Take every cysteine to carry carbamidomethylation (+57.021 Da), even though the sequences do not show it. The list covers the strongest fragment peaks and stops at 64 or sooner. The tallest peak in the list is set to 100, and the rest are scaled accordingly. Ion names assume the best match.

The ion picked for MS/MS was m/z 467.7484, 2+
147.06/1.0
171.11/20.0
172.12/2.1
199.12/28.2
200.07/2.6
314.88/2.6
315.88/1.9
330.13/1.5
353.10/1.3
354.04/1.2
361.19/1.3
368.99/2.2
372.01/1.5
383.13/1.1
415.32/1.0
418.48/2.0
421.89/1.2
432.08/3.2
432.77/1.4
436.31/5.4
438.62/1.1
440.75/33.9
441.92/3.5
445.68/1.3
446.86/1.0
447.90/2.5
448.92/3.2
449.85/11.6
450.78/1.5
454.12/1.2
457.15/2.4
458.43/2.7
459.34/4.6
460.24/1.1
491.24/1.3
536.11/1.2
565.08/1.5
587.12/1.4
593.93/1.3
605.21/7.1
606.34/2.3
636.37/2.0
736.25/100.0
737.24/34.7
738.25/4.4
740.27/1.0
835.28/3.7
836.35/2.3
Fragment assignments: 605.21 (y5) | 736.25 (y6 +M) | 835.28 (y7 +V) | 199.12 (b2 +VV) | 171.11 (a2) | 606.34 (y5 iso1) | 737.24 (y6 iso1) | 836.35 (y7 iso1)
Top hit: VVMDEITK - confident, 98%
PTMs: none
Theoretical neutral mass: 933.4841 Da
Intensity explained: 62%
Backbone bonds with an ion: 3 of 7
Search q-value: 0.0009
Measured neutral mass: 933.482 Da
Order not fixed by the main ion series: D4-K8

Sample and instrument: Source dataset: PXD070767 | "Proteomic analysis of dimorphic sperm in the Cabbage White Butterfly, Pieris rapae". This one is from Pieris rapae rapae. The sample: health: wild-caught adult male. enzyme=trypsin. Fragmentation by CID; spectra measured on Orbitrap Fusion Lumos. The fragment scans are low resolution (about ±0.5 m/z).